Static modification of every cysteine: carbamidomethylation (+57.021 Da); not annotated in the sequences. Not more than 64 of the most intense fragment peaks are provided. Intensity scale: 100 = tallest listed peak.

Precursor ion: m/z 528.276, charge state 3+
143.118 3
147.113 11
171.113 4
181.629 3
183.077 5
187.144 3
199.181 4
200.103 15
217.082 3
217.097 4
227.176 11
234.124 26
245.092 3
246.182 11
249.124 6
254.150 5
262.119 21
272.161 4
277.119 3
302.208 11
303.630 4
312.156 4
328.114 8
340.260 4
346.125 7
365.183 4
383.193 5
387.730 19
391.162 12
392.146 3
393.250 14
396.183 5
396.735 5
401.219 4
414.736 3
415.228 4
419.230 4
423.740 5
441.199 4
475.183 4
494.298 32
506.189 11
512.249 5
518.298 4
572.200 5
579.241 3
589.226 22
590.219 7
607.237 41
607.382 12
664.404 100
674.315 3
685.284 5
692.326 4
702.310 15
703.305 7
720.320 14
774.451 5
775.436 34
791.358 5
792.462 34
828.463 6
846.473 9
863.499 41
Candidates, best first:
1. NFEDTIAQGITFVK | secure, 99%
PTMs: none
Elemental formula: C72H111N17O23
Calculated monoisotopic mass: 1581.8039 Da
Bond coverage: 12 of 13
Annotation: 143.118 -> int GI-CO | 147.113 -> y1+ | 171.113 -> int GI | 200.103 -> int AQ | 217.082 -> int DT | 234.124 -> a2+ | 245.092 -> b2-NH3+ | 246.182 -> y2+ | 249.124 -> int TF | 254.150 -> int GIT-H2O | 262.119 -> b2+ | 272.161 -> int GIT | 277.119 -> int FE | 328.114 -> int EDT-H2O | 346.125 -> int EDT | 387.730 -> y7-H2O++ | 391.162 -> b3+ | 392.146 -> int FED | 393.250 -> y3+ | 396.735 -> y7++ | 419.230 -> int GITF | 423.740 -> y8-NH3++ | 494.298 -> y4+ | 506.189 -> b4+ | 579.241 -> a5+ | 589.226 -> b5-H2O+ | 607.237 -> b5+ | 607.382 -> y5+ | 664.404 -> y6+ | 692.326 -> a6+ | 702.310 -> b6-H2O+ | 720.320 -> b6+ | 774.451 -> y7-H2O+ | 775.436 -> y7-NH3+ | 791.358 -> b7+ | 792.462 -> y7+ | 846.473 -> y8-NH3+ | 863.499 -> y8+

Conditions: The sample derives from Cricetulus griseus. Conditions of this sample: strain: CHO-K1GS (non-antibody producing); material: cell pellet; medium: CD FortiCHO with 4 mM L-glutamine; treatment: cycloheximide before harvest; dose: 100 µg/ml for 5 min; time: 96 h (exponential phase). The protease here was trypsin. Instrument = Orbitrap Eclipse; fragmentation = HCD.